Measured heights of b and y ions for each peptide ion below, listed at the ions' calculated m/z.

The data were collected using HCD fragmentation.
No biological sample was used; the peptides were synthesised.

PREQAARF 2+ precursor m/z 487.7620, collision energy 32
166.086=350 (y1+)
254.161=470 (b2+)
291.653=70 (b5++)
383.204=100 (b3+)
393.224=120 (y3+)
405.222=579 (b7++)
439.236=220 (y7++)
464.262=170 (y4+)
511.262=130 (b4+)
582.299=290 (b5+)
592.320=270 (y5+)
653.337=609 (b6+)
721.363=999 (y6+)

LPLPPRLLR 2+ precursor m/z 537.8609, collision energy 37
175.119=799 (y1+)
211.144=779 (b2+)
288.203=50 (y2+)
324.228=90 (b3+)
376.250=829 (y6++)
401.287=50 (y3+)
432.793=110 (y7++)
481.319=999 (y8++)
654.441=60 (y5+)
674.435=40 (b6+)
751.494=500 (y6+)
864.578=160 (y7+)
961.631=80 (y8+)

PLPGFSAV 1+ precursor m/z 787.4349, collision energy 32
189.123=20 (y2+)
211.144=70 (b2+)
276.155=20 (y3+)
365.218=30 (b4+)
423.224=30 (y4+)
512.287=50 (b5+)
577.298=999 (y6+)
599.319=30 (b6+)
670.356=30 (b7+)
690.382=60 (y7+)

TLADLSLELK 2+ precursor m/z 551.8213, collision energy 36
147.113=140 (y1+)
215.139=749 (b2+)
260.197=310 (y2+)
286.176=50 (b3+)
389.239=200 (y3+)
401.203=60 (b4+)
502.324=150 (y4+)
514.287=20 (b5+)
589.356=290 (y5+)
601.319=50 (b6+)
702.440=310 (y6+)
714.403=20 (b7+)
817.467=310 (y7+)
888.504=999 (y8+)
1001.588=30 (y9+)

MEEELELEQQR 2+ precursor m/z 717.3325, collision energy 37
175.119=250 (y1+)
261.090=699 (b2+)
303.178=150 (y2+)
390.133=310 (b3+)
431.236=420 (y3+)
519.176=130 (b4+)
560.279=480 (y4+)
673.363=859 (y5+)
802.405=999 (y6+)
915.489=759 (y7+)
1044.532=470 (y8+)
1173.575=599 (y9+)
1302.617=120 (y10+)

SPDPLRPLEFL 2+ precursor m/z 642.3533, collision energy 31
132.102=150 (y1+)
185.092=250 (b2+)
279.170=370 (y2+)
300.119=400 (b3+)
397.172=20 (b4+)
492.797=90 (y8++)
503.272=150 (b9++)
576.806=70 (b10++)
598.837=70 (y10++)
618.350=70 (y5+)
666.357=170 (b6+)
774.451=100 (y6+)
876.494=90 (b8+)
887.535=60 (y7+)
984.588=999 (y8+)
1005.536=579 (b9+)
1099.615=300 (y9+)
1152.605=130 (b10+)

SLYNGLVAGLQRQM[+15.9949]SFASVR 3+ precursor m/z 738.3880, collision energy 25
201.123=291 (b2+)
364.187=125 (b3+)
478.230=42 (b4+)
535.251=42 (b5+)
613.309=125 (y10++)
648.335=83 (b6+)
666.357=83 (y6+)
698.362=583 (y12++)
733.880=999 (y13++)
747.404=83 (b7+)
783.414=916 (y14++)
839.956=166 (y15++)
868.467=583 (y16++)
925.489=624 (y17++)
1007.020=541 (y18++)

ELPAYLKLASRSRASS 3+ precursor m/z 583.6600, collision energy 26
243.134=120 (b2+)
531.804=40 (y10++)
588.346=80 (y11++)
669.878=120 (y12++)
705.397=100 (y13++)
753.923=999 (y14++)

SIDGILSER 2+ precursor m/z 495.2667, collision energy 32
175.119=150 (y1+)
201.123=200 (b2+)
316.150=30 (b3+)
373.172=60 (b4+)
391.194=90 (y3+)
504.278=250 (y4+)
617.362=50 (y5+)
674.383=370 (y6+)
789.410=999 (y7+)

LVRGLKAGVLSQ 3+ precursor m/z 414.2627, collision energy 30
147.076=999 (y1+)
213.160=91 (b2+)
234.108=556 (y2+)
270.187=34 (b5++)
334.234=57 (b6++)
369.261=102 (b3+)
369.753=114 (b7++)
398.264=148 (b8++)
408.253=23 (y8++)
426.282=102 (b4+)
447.798=488 (b9++)
504.340=193 (b10++)
539.366=443 (b5+)
547.856=125 (b11++)
667.461=284 (b6+)
738.498=79 (b7+)
795.520=102 (b8+)
894.588=68 (b9+)